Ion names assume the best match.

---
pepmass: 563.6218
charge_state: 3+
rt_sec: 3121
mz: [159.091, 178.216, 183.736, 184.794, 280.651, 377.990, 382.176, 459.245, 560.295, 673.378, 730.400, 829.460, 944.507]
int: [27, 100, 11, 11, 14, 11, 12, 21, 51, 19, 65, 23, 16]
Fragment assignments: 459.245 y3+, 560.295 y4+, 280.651 y4++, 673.378 y5+, 730.400 y6+, 829.460 y7+, 944.507 y8+, 159.091 Imm-W
Putative peptide: WSK[GG]QTDVGITHFR
Match probability: 99%
Next best: none found
Error: +0.3 ppm; Backbone bonds with an ion: 6 of 12; Protein's organism: Homo sapiens; Order not fixed by the main ion series: W1-T5, H11-R13

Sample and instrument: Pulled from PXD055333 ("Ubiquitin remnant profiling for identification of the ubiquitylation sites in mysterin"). Sample origin: Homo sapiens. Sample conditions: strain: HEK293T; material: cells; genotype: mysterin RING finger and RZ finger mutant (H4014N/H4509A) overexpression; extract: K-ε-GG ubiquitin remnant peptide enrichment. Protein digestion was performed with trypsin. Acquisition details: instrument Orbitrap Fusion Lumos, fragmentation HCD.